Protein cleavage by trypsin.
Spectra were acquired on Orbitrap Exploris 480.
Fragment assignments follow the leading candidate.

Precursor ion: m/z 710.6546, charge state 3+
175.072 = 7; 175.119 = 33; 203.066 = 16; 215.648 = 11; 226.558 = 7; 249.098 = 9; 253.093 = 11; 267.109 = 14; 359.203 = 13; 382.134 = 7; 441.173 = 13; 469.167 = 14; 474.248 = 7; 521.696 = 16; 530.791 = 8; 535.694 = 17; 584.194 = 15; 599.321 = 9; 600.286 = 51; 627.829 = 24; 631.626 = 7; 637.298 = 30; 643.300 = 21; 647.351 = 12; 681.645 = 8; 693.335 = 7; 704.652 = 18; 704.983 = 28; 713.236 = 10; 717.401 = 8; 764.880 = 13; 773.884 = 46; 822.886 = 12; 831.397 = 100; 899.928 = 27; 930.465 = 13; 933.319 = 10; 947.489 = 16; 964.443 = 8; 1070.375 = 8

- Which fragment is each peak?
  y14^2+ at 831.397, y15^3+ at 600.286, y13^2+ at 773.884, y1 at 175.119, precursor-17^3+ at 704.983, y15^2+ at 899.928, y11^2+ at 627.829, y16^3+ at 643.300, precursor-18^3+ at 704.652, b9^2+ at 535.694, b2 at 203.066, y8 at 947.489, b5 at 584.194, internal EH at 267.109, b4 at 469.167, y13-18^2+ at 764.880, y8-17 at 930.465, y6^2+ at 359.203, a4 at 441.173, y14-17^2+ at 822.886, internal HD at 253.093, y3^2+ at 215.648, b6 at 713.236, b8 at 933.319, internal EH-18 at 249.098, y10^2+ at 599.321, y6 at 717.401, y9^2+ at 530.791, y17^3+ at 681.645, y16^2+ at 964.443, b9 at 1070.375, y8^2+ at 474.248, internal DEH at 382.134, a2 at 175.072

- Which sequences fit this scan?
  SDEHDEYGHITESAEVRR 0.99